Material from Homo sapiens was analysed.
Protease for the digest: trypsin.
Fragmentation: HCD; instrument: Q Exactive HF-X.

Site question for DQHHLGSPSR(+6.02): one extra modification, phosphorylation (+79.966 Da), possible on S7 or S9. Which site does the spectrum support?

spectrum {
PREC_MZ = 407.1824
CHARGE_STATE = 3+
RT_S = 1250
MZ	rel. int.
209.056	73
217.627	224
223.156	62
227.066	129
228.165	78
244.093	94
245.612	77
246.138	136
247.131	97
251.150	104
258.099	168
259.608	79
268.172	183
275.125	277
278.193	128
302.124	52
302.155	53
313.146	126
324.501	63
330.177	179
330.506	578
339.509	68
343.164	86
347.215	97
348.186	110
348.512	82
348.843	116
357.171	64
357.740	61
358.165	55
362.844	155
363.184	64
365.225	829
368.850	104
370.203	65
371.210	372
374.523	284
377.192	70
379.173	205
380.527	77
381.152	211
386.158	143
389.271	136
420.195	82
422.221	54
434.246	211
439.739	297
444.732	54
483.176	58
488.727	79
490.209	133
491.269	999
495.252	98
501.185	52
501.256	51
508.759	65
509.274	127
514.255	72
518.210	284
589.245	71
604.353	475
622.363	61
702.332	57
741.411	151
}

The modified site is S7, giving DQHHLGS(+79.97)PSR(+6.02). For y2 at 268.172 and y3 at 365.225, S7 gives a match and placement on S9 gives none.

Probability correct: 99%
What each peak is: {"y4-H3PO4++": 217.627, "int. HL-CO": 223.156, "b2-NH3": 227.066, "b2": 244.093, "y5-H3PO4++": 246.138, "int. HH-CO": 247.131, "int. HL": 251.150, "y4-NH3++": 258.099, "b4++": 259.608, "y2": 268.172, "int. HH": 275.125, "y3-H2O": 347.215, "y3": 365.225, "y7-H3PO4++": 371.210, "parent-H3PO4+++": 374.523, "b7-H3PO4++": 379.173, "b3": 381.152, "y7++": 420.195, "y4-H3PO4": 434.246, "y8-H3PO4++": 439.739, "y8++": 488.727, "y5-H3PO4": 491.269, "b4-NH3": 501.185, "b4": 518.210, "y5": 589.245, "y6-H3PO4": 604.353, "y6": 702.332, "y7-H3PO4": 741.411}